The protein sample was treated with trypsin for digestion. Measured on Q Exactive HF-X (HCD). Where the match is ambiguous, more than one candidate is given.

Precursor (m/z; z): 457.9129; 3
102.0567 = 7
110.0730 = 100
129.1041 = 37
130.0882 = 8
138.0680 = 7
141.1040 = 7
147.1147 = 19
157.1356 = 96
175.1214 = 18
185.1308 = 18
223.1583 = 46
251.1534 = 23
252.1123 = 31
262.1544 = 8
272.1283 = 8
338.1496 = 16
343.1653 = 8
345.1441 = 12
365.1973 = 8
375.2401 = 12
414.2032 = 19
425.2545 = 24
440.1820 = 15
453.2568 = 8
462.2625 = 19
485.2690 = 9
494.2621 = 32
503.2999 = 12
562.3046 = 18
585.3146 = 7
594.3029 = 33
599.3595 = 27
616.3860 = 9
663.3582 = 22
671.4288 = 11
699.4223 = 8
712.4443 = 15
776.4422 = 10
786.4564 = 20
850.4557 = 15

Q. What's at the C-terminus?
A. Arginine [R].

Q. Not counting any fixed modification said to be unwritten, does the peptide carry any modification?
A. Yes - oxidation on M7.

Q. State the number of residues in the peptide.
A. 12 residues.

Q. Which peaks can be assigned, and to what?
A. 175.1214 is y1+ +R, 262.1544 is y2+ +S, 375.2401 is y3+ +L, 503.2999 is y4+ +Q, 616.3860 is y5+ +I, 850.4557 is y7+ +SM(+15.99), 494.2621 is y8++ +H, 594.3029 is y10++ +AE, 185.1308 is b2+ +AI, 599.3595 is y5-NH3+, 699.4223 is y6-CH4SO+, 786.4564 is y7-CH4SO+, 462.2625 is y8-CH4SO++, 562.3046 is y10-CH4SO++, 157.1356 is a2+, 338.1496 is AEH internal, 102.0567 is E immonium, 110.0730 is H immonium

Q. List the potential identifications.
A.
1. AIAEHSM(+15.99)IQLSR [99%]

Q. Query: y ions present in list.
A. y1, y2, y3, y4, y5, y7, y8 and y10.

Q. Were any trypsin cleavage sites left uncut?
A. None present.

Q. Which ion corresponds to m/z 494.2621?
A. m/z 494.2621 is due to y8++, that is, the last 8 residues (HSMIQLSR), charge 2+.